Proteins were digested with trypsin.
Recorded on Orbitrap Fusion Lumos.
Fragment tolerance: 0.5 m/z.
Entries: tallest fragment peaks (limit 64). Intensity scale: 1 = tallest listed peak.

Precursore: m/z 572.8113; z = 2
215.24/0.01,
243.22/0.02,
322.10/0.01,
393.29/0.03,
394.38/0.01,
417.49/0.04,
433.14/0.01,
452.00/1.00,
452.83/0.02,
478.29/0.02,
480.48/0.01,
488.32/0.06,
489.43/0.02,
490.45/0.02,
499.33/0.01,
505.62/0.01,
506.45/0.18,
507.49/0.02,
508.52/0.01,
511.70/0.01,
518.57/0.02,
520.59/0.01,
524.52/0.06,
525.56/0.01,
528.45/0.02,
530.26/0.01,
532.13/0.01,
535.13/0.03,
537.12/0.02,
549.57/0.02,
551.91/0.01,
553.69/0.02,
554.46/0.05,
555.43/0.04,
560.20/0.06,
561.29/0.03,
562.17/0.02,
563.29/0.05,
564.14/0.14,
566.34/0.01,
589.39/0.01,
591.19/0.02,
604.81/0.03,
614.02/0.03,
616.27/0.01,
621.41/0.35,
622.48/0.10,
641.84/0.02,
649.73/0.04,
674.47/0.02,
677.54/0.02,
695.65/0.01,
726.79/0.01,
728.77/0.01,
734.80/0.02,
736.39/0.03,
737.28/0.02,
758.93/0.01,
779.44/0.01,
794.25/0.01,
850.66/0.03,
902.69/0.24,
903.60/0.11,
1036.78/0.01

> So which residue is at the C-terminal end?
Arginine (R)

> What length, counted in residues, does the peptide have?
9 residues long.

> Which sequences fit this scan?
1. EIPALPWYR: good

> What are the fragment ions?
621.41 y4, 902.69 y7, 452.00 y7++, 243.22 b2, 393.29 b4-H2O, 506.45 b5-H2O or y3-H2O, 564.14 precursor-H2O++, 622.48 y4 iso1, 903.60 y7 iso1